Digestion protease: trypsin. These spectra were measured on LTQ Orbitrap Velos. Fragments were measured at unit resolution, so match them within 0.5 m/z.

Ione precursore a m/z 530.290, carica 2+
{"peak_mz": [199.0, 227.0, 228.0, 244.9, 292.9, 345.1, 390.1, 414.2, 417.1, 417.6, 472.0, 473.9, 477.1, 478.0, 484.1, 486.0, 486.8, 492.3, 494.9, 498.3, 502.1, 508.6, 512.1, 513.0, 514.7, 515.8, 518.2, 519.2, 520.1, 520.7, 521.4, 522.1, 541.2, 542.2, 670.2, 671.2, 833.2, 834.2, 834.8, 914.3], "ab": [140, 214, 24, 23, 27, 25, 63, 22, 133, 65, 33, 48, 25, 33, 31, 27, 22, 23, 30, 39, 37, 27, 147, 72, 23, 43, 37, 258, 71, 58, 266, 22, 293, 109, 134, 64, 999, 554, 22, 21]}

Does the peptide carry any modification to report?
Nope.

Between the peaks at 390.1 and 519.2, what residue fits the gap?
The peaks are 129.1 apart, matching glutamate (E) with residue mass 129.0.

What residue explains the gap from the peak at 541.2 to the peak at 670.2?
The spacing of 129.0 matches glutamate (E), whose residue mass is 129.0.

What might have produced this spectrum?
ILYEPPAEK
Match confidence: 98%

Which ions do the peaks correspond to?
y7 833.2 | y7 13C 834.2 | y5 541.2 | precursor-H2O(2+) 521.4 | b4 519.2 | b2 227.0 | a2 199.0 | y6 670.2 | y7(2+) 417.1 | y5 13C 542.2 | b4 13C 520.1 | y6 13C 671.2 | b3 390.1

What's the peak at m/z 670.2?
The peak at m/z 670.2 is the ion y6, which here means the last 6 residues (EPPAEK), charge 1+.

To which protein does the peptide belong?
CD5 antigen-like (CD5L, O43866), residues 77 to 85.

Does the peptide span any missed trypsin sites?
There are none.

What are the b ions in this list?
b2, b3 and b4.